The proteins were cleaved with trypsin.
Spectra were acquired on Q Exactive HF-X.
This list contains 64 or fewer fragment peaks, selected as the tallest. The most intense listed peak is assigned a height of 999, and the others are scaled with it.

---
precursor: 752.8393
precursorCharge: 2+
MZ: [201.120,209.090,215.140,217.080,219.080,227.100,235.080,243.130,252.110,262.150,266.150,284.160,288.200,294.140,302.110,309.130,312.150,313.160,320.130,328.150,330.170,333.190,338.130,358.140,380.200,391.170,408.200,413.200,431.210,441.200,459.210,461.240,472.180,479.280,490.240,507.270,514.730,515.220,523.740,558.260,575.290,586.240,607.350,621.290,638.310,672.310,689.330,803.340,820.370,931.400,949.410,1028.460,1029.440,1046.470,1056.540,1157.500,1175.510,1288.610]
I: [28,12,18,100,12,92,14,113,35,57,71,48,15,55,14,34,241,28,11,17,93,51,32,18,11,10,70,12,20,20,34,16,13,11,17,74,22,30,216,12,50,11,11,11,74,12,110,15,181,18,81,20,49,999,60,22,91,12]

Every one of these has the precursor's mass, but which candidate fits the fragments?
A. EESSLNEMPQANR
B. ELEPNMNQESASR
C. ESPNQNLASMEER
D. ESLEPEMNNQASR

ESLEPEMNNQASR, listed as D.

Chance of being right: 0.99
Fragment assignments:
m/z 217.08: b2
m/z 262.15: y2
m/z 312.15: b3-H2O
m/z 330.17: b3
m/z 333.19: y3
m/z 358.14: int. PEM
m/z 441.20: b4-H2O
m/z 459.21: b4
m/z 461.24: y4
m/z 514.73: y9-H2O^2
m/z 515.22: y9-NH3^2
m/z 523.74: y9^2
m/z 558.26: y5-NH3
m/z 575.29: y5
m/z 672.31: y6-NH3
m/z 689.33: y6
m/z 803.34: y7-NH3
m/z 820.37: y7
m/z 931.40: y8-H2O
m/z 949.41: y8
m/z 1028.46: y9-H2O
m/z 1029.44: y9-NH3
m/z 1046.47: y9
m/z 1157.50: y10-H2O
m/z 1175.51: y10
m/z 1288.61: y11